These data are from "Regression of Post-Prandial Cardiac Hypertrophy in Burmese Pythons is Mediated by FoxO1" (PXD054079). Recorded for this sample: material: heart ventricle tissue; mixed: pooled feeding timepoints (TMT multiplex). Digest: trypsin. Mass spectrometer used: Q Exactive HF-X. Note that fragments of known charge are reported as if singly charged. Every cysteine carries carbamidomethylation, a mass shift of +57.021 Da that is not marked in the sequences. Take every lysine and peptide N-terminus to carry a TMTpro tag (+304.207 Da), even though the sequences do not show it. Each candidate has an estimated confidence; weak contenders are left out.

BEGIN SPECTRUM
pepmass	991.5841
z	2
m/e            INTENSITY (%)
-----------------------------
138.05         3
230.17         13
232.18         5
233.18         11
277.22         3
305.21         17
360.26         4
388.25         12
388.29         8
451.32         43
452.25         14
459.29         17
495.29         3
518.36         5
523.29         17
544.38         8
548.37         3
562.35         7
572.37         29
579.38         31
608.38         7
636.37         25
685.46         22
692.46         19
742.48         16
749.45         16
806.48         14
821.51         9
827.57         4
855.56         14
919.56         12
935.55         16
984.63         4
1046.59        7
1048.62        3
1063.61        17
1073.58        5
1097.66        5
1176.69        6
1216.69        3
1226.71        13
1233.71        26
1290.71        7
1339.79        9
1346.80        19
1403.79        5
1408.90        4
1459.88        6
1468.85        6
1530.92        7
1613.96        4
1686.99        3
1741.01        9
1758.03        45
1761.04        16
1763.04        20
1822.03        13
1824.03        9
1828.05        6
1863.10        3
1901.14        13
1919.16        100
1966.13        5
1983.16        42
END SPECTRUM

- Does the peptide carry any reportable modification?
  The answer is yes: oxidation on M1.

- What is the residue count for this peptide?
  A total of 12 residues.

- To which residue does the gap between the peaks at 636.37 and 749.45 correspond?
  A difference of 113.08 is observed; it matches leucine or isoleucine (L/I), residue mass 113.08.

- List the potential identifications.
  1) M[+15.9949]AILGIQNEIQK 0.99

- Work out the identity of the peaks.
  whole tag 305.21, y1 451.32, b1 452.25, b2-CH4SO 459.29, a2 495.29, b2 523.29, y2-NH3 562.35, b3-CH4SO 572.37, y2 579.38, a3 608.38, b3 636.37, b4-CH4SO 685.46, y3 692.46, b5-CH4SO 742.48, b4 749.45, b5 806.48, y4 821.51, b6-CH4SO 855.56, b6 919.56, y5 935.55, y6-NH3 1046.59, y6 1063.61, b8-CH4SO 1097.66, y7 1176.69, y8-NH3 1216.69, b9-CH4SO 1226.71, y8 1233.71, b9 1290.71, b10-CH4SO 1339.79, y9 1346.80, b10 1403.79, y10 1459.88, y11 1530.92

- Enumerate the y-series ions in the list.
  y1, y2, y3, y4, y5, y6, y7, y8, y9, y10 and y11.

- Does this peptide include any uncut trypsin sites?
  Zero.

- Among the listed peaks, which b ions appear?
  b1, b2, b3, b4, b5, b6, b9 and b10.

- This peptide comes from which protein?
  Alpha-actinin-3 (LOC103058086, A0A9F2WJ77), residues 574 to 585.